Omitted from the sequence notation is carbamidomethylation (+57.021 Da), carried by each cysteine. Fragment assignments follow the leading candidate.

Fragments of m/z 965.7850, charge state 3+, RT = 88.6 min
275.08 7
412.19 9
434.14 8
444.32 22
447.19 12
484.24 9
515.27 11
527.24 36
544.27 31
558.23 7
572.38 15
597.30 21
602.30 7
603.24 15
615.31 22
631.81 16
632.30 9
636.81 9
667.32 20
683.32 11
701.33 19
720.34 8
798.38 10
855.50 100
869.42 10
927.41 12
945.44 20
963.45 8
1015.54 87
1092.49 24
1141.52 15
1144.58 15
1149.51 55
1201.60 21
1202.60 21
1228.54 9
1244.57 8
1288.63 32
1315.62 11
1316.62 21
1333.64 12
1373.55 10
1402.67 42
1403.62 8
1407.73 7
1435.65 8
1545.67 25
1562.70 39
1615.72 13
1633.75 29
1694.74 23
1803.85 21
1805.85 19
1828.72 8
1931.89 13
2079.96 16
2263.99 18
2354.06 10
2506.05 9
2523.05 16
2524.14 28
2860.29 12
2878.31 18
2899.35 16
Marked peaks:
444.32  y4
572.38  y5
855.50  y7
1015.54  y8
1144.58  y9
1201.60  y10
1288.63  y11
1402.67  y12
1562.70  y13
1633.75  y14
1803.85  y16
2079.96  y18
544.27  b5
615.31  b6
963.45  b9
1092.49  b10
1149.51  b11
1333.64  b13
1694.74  b16
2523.05  b23
1545.67  y13-NH3
1615.72  y14-H2O
2263.99  y20-NH3
527.24  b5-NH3
597.30  b6-H2O
798.38  b8-H2O
945.44  b9-H2O
1315.62  b13-H2O
1316.62  b13-NH3
2506.05  b23-NH3
275.08  internal CN
412.19  internal PWQ
434.14  internal SGEC
1202.60  y10 13C
Assignment: QSTNIASNFEGLACNSGECPWQAILK
Confidence: confident, 99%
Modifications: only the fixed ones; Chemical formula: C123H191N35O42S2; Theoretical neutral mass: 2894.3327 Da; Mass error: +0.2 ppm; Precursor neutral mass: 2894.333 Da; Residues whose order the peaks leave open: Q1-I5, S7-N8, P20-W21, I24-K26

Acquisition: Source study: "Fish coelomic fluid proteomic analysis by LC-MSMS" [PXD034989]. The protease used was trypsin. Instrument used: timsTOF Pro.